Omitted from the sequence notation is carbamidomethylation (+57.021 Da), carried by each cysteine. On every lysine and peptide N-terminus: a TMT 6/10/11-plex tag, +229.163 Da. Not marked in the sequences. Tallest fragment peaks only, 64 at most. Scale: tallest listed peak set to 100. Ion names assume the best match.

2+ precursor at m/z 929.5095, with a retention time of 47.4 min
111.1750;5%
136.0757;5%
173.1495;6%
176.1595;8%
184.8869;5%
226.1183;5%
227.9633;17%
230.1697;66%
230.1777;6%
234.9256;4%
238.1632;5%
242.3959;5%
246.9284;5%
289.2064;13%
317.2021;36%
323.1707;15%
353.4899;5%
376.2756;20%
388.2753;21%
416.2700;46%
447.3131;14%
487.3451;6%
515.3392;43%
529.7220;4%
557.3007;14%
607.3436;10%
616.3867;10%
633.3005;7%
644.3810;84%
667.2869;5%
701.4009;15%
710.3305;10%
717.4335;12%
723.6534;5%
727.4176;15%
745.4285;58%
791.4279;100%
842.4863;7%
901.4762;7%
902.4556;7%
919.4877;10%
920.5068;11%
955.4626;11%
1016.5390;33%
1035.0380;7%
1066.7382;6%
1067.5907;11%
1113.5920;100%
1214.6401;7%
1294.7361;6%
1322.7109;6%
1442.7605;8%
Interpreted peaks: {"376.28": "y(1) +K", "447.31": "y(2) +A", "607.34": "y(3) +C", "791.43": "y(5) +PS", "919.49": "y(6) +Q", "1016.54": "y(7) +P", "1113.59": "y(8) +P", "557.30": "y(8)²⁺", "1214.64": "y(9) +T", "1442.76": "y(11) +VE", "317.20": "b(1) +S", "416.27": "b(2) +V", "515.34": "b(3) +V", "644.38": "b(4) +E", "745.43": "b(5) +T", "842.49": "b(6) +P", "1067.59": "b(8) +PQ", "901.48": "y(6)-H2O", "902.46": "y(6)-NH3", "727.42": "b(5)-H2O", "289.21": "a(1)", "388.28": "a(2)", "487.35": "a(3)", "616.39": "a(4)", "717.43": "a(5)", "920.51": "parent-H2O²⁺", "226.12": "internal PQ", "323.17": "internal PPQ", "667.29": "internal PPQPSC", "230.17": "tag ion"}
Proposed peptide: SVVETPPQPSCAK
Conf.: 0.99
Other contenders: none
Calculated mass: 1857.0072 Da
Precursor mass error: -1.5 ppm
Bonds covered: 11 of 12
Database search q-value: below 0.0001
Source protein: Dumpy, isoform Q (dpy, M9PB30)
Observed mass: 1857.004 Da

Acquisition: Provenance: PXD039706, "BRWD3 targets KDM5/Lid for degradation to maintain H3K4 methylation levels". Taxon: Drosophila melanogaster. Experimental condition: material: embryos; time: 18-24 h after egg laying; extract: anti-HA immunoprecipitation; mixed conditions: BRWD3-HA IP and Oregon-R control IP, 3 replicates each. Digestion enzyme: trypsin. Peptides were fragmented with HCD and the spectra were recorded on Orbitrap Fusion.